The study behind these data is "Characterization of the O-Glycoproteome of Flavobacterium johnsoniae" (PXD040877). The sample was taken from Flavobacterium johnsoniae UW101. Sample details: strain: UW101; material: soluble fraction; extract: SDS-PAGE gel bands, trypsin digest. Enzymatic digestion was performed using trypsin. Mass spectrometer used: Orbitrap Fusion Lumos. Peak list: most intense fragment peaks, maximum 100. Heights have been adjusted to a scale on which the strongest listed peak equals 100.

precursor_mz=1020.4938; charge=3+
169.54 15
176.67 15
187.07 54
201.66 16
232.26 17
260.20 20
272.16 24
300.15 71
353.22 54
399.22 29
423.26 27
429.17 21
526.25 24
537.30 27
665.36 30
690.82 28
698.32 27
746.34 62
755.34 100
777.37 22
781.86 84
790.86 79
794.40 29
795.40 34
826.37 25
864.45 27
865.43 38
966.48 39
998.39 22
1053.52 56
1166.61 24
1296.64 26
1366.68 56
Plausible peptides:
1. EGLVLTNHHC(+71.04)GYNAIAELSTAEQNYLK (65%)
2. something unlisted (35%)
Precursor neutral mass: 3058.460 Da
Ion assignments: b13++ 755.34 | b14-H2O++ 781.86 | b14++ 790.86 | b3 300.15 | b13-H2O++ 746.34 | y9 1053.52 | y12 1366.68 | b2 187.07 | y8 966.48 | y7 865.43 | y5 665.36 | y6 794.40 | b4 399.22 | y4 537.30 | y3 423.26 | b12++ 698.32 | b8 864.45 | y10 1166.61 | a3 272.16 | y6-NH3 777.37 | y2 260.20